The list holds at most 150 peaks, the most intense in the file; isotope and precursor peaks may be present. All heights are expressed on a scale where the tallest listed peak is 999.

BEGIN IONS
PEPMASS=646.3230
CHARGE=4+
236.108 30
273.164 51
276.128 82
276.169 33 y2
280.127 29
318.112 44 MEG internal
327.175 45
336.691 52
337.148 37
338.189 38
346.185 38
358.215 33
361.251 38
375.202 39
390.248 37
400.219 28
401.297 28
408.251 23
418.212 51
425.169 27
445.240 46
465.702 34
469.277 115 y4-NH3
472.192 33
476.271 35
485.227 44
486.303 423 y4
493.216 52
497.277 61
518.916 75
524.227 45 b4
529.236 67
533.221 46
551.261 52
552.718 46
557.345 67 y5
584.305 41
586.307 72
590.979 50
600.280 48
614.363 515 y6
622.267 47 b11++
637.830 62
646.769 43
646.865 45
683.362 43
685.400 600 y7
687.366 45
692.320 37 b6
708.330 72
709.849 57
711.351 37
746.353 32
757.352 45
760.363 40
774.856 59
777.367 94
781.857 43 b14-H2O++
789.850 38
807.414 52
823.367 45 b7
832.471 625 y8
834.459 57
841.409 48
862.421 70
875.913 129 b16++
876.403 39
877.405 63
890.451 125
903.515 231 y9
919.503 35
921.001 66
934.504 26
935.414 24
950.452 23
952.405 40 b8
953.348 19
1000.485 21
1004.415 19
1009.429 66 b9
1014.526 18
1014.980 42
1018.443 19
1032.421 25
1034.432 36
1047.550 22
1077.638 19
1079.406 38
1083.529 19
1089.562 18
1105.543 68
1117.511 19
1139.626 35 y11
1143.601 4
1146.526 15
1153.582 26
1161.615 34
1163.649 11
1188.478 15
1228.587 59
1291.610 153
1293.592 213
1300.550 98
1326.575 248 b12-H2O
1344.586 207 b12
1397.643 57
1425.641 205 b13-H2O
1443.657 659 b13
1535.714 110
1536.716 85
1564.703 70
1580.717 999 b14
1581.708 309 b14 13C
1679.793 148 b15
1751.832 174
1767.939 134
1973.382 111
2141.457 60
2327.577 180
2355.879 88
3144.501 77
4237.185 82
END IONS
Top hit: CTYRPAMEGPHTVHVAFAGAPITR
P(correct): 99%
Chemical formula: C114H176N34O31S2
Calculated monoisotopic mass: 2581.2682 Da
Mass error: -2.1 ppm
Intensity explained: 54%
Bond coverage: 16 of 23
Protein's organism: Homo sapiens
Order not fixed by the main ion series: C1-R4, P5-A6, P10-H11, P21-I22, T23-R24

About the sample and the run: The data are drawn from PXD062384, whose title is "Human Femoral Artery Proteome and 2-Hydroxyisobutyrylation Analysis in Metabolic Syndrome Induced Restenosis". Sample source (organism): Homo sapiens. Protease for the digest: trypsin. MS/MS acquired on timsTOF Pro. Processing: isotope clusters collapsed and converted to charge 1; other peaks left as measured.